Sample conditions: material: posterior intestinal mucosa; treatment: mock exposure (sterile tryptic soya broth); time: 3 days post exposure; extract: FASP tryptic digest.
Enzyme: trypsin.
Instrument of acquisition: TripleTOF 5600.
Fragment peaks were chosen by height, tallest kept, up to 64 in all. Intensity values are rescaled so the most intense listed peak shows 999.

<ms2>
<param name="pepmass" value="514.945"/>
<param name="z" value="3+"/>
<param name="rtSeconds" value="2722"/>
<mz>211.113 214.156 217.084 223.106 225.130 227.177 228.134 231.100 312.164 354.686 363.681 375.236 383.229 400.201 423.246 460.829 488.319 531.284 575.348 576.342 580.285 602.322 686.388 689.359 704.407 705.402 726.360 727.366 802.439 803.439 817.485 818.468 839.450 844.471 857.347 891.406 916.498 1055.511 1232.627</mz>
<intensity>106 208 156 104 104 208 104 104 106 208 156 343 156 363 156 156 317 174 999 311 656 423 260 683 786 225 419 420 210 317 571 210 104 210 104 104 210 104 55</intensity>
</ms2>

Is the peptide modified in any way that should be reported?
No, none to report.

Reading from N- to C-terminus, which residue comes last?
R, arginine.

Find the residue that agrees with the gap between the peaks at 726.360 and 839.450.
The observed gap, 113.090, agrees with the residue mass of leucine or isoleucine (L/I), 113.084.

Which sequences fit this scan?
NREPTQLESLSIR
Posterior probability: 0.99
Lower-ranked matches: none

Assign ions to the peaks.
- y3+, 375.236
- y4+, 488.319
- y5+, 575.348
- y6+, 704.407
- y7+, 817.485
- b3+, 400.201
- b6+, 726.360
- b6++, 363.681
- b7+, 839.450
- b9+, 1055.511
- y6-H2O+, 686.388
- b5-H2O+, 580.285
- internal ES, 217.084

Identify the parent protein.
Small nuclear ribonucleoprotein Sm D1 (A0A8K9XPB7), residues 49 to 61; the same sequence is also encoded elsewhere (other genes: 3).

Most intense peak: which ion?
What appears at m/z 575.348 is y5+, namely the last 5 residues (SLSIR), charge 1+.

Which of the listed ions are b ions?
b3, b6, b7 and b9.